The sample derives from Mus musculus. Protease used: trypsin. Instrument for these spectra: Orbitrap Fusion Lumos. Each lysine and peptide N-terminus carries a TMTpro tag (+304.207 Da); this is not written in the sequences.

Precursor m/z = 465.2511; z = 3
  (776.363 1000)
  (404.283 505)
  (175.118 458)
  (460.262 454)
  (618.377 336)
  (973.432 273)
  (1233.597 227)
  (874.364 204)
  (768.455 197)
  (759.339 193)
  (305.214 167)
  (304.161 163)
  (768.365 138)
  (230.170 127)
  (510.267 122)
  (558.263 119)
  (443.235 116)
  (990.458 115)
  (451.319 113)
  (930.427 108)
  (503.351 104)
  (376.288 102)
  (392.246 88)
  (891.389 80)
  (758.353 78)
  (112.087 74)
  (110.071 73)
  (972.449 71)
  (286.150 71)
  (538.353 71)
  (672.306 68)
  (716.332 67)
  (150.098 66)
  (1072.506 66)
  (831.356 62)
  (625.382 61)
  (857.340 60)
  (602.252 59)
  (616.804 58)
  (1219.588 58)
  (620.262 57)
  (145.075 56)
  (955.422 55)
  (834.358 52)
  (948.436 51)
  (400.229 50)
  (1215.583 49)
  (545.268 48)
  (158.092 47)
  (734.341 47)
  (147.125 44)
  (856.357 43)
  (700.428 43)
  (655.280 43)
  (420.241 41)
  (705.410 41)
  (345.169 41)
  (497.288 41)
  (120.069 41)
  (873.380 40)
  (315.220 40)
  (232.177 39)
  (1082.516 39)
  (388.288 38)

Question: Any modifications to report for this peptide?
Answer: No modification to report.

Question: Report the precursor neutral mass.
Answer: Neutral mass = 3 × (m/z − 1.00728) = 1392.731 Da.

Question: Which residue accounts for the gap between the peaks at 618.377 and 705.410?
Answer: The observed gap, 87.033, agrees with the residue mass of serine (S), 87.032.

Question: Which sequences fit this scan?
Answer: VVDSNDRER (high)

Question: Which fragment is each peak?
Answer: R-NH3 immonium at 112.087, y1-NH3 at 158.092, y1 at 175.118, y2-H2O at 286.150, y2 at 304.161, cleaved tag at 305.214, y5 2+ at 345.169, a1 at 376.288, b1 at 404.283, y3-NH3 at 443.235, y3 at 460.262, b2 at 503.351, y4-NH3 at 558.263, b3 at 618.377, y5-NH3 at 672.306, b4 at 705.410, y6-H2O at 758.353, y6-NH3 at 759.339, y6 at 776.363, y7-H2O at 873.380, y7-NH3 at 874.364, y7 at 891.389, y8-H2O at 972.449, y8-NH3 at 973.432, y8 at 990.458

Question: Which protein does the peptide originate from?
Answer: ADP-ribosylation factor 1 (Arf1, P84078), residues 91 to 99; it is shared, with other genes numbering 4.